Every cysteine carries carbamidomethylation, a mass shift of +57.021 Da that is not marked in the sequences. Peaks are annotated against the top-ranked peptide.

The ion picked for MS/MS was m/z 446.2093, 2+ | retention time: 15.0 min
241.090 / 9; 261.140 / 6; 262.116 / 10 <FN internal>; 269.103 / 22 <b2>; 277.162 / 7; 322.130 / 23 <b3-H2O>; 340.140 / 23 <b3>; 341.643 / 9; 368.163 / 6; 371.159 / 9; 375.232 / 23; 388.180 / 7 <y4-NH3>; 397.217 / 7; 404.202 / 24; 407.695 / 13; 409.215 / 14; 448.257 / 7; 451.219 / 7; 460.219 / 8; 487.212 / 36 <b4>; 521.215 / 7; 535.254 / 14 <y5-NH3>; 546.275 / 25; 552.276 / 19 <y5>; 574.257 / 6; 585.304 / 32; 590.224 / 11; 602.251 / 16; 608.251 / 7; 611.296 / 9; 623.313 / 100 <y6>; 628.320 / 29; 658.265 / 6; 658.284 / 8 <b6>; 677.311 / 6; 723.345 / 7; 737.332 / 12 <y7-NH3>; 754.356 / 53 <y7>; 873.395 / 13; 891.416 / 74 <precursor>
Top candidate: HMAFNGSK
Match probability: 99%
Molecular formula: C38H58N12O11S
Share of listed intensity explained: 55%
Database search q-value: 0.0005
From protein: Peptidase, M16 family (CCNA_02721, A0A0H3CCX1)
Protein positions: 124-131
Species: Caulobacter vibrioides
Specificity: one end was not made by the enzyme
Order taken from the database: N5-G6, S7-K8

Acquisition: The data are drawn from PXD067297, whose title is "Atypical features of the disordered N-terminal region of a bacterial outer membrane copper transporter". The sample material stems from Caulobacter vibrioides NA1000. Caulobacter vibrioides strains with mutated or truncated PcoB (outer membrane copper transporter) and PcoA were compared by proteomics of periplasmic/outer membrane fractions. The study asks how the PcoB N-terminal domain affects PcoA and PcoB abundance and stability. Recorded for this sample: strain: NA1000; medium: PYE. The proteins underwent trypsin digestion. Instrument of acquisition: timsTOF Pro.